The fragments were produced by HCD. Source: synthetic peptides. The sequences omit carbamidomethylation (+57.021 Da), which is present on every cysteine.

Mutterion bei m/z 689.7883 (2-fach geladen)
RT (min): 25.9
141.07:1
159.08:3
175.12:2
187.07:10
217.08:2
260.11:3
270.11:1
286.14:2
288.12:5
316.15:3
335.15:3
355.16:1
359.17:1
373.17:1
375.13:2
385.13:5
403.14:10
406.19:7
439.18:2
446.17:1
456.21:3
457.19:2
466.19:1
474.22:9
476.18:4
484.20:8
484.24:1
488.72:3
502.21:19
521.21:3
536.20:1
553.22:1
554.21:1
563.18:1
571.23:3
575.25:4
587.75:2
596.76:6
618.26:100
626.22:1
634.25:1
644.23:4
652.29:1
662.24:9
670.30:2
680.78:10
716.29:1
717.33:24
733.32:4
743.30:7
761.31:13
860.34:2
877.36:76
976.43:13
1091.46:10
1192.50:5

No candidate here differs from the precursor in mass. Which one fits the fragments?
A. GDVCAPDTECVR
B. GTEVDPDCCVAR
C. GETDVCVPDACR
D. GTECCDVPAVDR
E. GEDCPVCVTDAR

Answer C: GETDVCVPDACR.

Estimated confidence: confident, 99%
Fragment matches: 159.08 -> a2; 175.12 -> y1; 187.07 -> b2; 217.08 -> internal TD; 260.11 -> internal VC; 270.11 -> b3-H2O; 288.12 -> b3; 316.15 -> internal TDV; 335.15 -> y2; 359.17 -> y6 2+; 375.13 -> internal DVC; 385.13 -> b4-H2O; 403.14 -> b4; 406.19 -> y3; 439.18 -> y7 2+; 474.22 -> a5; 476.18 -> internal TDVC; 484.20 -> b5-H2O; 488.72 -> y8 2+; 502.21 -> b5; 521.21 -> y4; 587.75 -> y10-H2O 2+; 596.76 -> y10 2+; 618.26 -> y5; 634.25 -> a6; 644.23 -> b6-H2O; 662.24 -> b6; 680.78 -> parent-H2O 2+; 717.33 -> y6; 733.32 -> a7; 743.30 -> b7-H2O; 761.31 -> b7; 860.34 -> y7-NH3; 877.36 -> y7; 976.43 -> y8; 1091.46 -> y9; 1192.50 -> y10